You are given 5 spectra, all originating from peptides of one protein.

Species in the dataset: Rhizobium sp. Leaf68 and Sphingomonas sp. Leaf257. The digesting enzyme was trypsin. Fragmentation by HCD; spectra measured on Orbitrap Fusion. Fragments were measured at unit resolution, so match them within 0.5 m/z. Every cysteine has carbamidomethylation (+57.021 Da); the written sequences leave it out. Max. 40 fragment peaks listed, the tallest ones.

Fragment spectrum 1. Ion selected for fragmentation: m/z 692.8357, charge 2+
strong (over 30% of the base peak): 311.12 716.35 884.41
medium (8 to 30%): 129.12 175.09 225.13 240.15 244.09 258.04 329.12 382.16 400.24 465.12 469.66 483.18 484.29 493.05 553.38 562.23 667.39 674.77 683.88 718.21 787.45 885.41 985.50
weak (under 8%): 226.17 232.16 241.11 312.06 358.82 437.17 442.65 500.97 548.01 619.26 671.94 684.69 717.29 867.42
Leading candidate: EQAATPAPAQGMGR
Certainty: firm, 99%
Interpreted peaks: 884.41 y9; 311.12 b3-H2O; 716.35 y7; 683.88 precursor-H2O++; 885.41 y9 M+1; 240.15 b2-H2O; 483.18 b5-H2O; 258.04 b2; 985.50 y10; 329.12 b3; 787.45 y8; 382.16 b4-H2O; 400.24 b4; 175.09 y1; 232.16 y2; 442.65 y9++; 358.82 y7++; 867.42 y9-NH3; 619.26 y6; 717.29 y7 M+1

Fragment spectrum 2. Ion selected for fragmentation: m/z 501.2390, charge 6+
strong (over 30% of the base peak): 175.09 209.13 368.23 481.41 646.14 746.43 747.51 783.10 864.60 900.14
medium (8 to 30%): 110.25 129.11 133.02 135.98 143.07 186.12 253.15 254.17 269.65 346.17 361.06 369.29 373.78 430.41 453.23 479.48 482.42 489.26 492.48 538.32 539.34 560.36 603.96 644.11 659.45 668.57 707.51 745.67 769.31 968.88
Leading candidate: RPNLGCANLAHAYAGTEEDRDAMKADR
Certainty: firm, 99%
Interpreted peaks: 368.23 b3; 864.60 y15++; 783.10 y14++; 900.14 y16++; 747.51 y13++; 175.09 y1; 646.14 y17+++; 481.41 b4; 746.43 b14-H2O++; 254.17 b2; 539.34 y9++; 538.32 b5; 668.57 y11++; 369.29 b3 M+1; 489.26 y4; 603.96 y10++; 269.65 b5++; 361.06 y3; 968.88 y17++; 769.31 b7 or y21+++; 707.51 y19+++; 346.17 y6++; 129.11 a1; 745.67 y20+++; 135.98 Imm-Y

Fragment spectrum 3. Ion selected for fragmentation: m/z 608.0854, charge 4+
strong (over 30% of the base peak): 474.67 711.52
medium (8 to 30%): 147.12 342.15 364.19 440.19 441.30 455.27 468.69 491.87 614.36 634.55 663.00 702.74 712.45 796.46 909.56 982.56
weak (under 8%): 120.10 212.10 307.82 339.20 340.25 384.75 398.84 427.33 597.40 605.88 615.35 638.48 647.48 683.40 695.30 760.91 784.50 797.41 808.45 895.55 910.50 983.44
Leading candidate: FGHLPMILVPGGPMPTGLPNKQK
Certainty: firm, 99%
Interpreted peaks: 711.52 y14++; 474.67 y14+++; 796.46 b7; 614.36 y5; 909.56 b8; 455.27 b4; 982.56 y9; 364.19 y6++; 663.00 y13++; 491.87 y9++; 342.15 b3; 634.55 y12++; 147.12 y1; 910.50 b8 M+1; 983.44 y9 M+1; 683.40 b6; 797.41 b7 M+1; 808.45 y16-H2O++; 307.82 y5++; 784.50 y7; 427.33 a4; 605.88 y11++; 760.91 y15++; 615.35 y5 M+1

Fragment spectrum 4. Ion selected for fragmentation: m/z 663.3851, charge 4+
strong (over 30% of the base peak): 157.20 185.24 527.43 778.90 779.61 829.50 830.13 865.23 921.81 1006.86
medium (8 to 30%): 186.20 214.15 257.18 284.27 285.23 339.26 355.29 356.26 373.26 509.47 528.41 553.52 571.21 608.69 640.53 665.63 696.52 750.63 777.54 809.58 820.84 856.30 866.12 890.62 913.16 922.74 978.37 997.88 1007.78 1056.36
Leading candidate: AIVNAAVGLLATGGSTNHLIHLPAIAR
Certainty: firm, 99%
Interpreted peaks: 865.23 y17++; 157.20 a2 or y1-H2O; 1006.86 y20++; 921.81 y18++; 778.90 y15++; 185.24 b2; 527.43 y5; 829.50 y16++; 750.63 y14++; 777.54 y7; 890.62 y8; 553.52 y16+++; 1056.36 y21++; 640.53 y6; 284.27 b3; 571.21 y10++ or y17-H2O+++; 528.41 y5 M+1; 978.37 y19++; 809.58 b9; 696.52 b8; 509.47 y5-H2O

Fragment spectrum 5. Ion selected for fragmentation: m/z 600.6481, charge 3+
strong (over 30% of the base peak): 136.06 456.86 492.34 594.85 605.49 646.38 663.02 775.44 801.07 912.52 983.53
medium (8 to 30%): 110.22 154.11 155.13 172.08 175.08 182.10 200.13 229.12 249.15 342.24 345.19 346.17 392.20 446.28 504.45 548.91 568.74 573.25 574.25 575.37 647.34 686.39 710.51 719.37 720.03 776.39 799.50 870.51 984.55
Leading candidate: QAYLDLIAHEAETAVR
Certainty: firm, 99%
Interpreted peaks: 594.85 precursor-H2O+++; 663.02 y12++; 456.86 y8++; 775.44 y7; 136.06 Imm-Y; 646.38 y6; 492.34 y9++; 801.07 y14++; 912.52 y8; 983.53 y9; 605.49 y11++; 719.37 y13++ or b13-H2O++; 548.91 y10++; 686.39 b6-H2O; 573.25 b5-H2O; 870.51 b8-H2O; 575.37 y5; 175.08 y1; 182.10 b2-H2O or b3++; 446.28 y4; 172.08 a2; 776.39 y7 M+1; 504.45 b9-H2O++; 647.34 y6 M+1; 984.55 y9 M+1; 345.19 y3 or b3-H2O; 799.50 b7-H2O; 710.51 y13-H2O++; 110.22 Imm-H; 200.13 b2

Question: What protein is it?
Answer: Phosphogluconate dehydratase (edd, A0A7Y7UPC5, Sphingomonas sanguinis).

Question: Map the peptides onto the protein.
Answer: QAYLDLIAHEAETAVR (23-38), RPNLGCANLAHAYAGTEEDRDAMKADR (39-65), FGHLPMILVPGGPMPTGLPNKQK (169-191), AIVNAAVGLLATGGSTNHLIHLPAIAR (287-313), EQAATPAPAQGMGR (566-579).

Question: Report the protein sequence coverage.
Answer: Coverage = 107/605 residues = 18%.